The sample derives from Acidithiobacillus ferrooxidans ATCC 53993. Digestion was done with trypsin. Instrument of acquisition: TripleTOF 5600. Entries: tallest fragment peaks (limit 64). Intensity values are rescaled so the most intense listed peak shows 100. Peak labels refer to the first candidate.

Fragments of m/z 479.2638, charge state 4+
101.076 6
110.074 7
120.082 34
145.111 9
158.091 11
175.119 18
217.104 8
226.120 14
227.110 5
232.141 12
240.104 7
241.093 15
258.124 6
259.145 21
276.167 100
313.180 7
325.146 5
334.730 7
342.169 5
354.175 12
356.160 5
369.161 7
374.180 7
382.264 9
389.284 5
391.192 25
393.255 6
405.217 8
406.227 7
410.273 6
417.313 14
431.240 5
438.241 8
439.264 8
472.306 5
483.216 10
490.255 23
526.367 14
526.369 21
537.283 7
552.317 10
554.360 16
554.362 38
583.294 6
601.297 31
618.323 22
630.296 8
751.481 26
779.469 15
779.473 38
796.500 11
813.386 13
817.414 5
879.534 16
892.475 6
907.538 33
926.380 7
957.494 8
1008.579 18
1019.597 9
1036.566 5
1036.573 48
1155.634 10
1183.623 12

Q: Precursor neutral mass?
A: Mass (neutral) 1913.026 Da, computed as (m/z − 1.00728) × 4.

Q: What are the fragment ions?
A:
y1 +R	175.119
y2 +T	276.167
y3 +D	391.192
y4 +V	490.255
y5 +Q	618.323
b1 +(+144.10)-K(+144.10)	417.313
b2 +H	554.362
b4 +PQ	779.473
b5 +Q	907.538
b6 +E	1036.573
b7 +F	1183.623
y1-NH3	158.091
y2-NH3	259.145
y5-NH3	601.297
a2	526.369
a4	751.481
a5	879.534
a6	1008.579
internal-PQQ	354.175
internal-PQQE	483.216
immonium H	110.074
immonium F	120.082

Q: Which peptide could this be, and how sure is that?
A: (+144.10)-K(+144.10)HPQQEFLQVDTR 99%

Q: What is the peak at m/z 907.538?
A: That peak, m/z 907.538, is b5: the first 5 residues (KHPQQ), charge 1+.

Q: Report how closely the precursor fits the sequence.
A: Using the theoretical m/z of 479.2663, one obtains an error of -5.3 ppm.

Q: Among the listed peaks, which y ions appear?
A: y1, y2, y3, y4 and y5.

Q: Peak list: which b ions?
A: b1, b2, b4, b5, b6 and b7.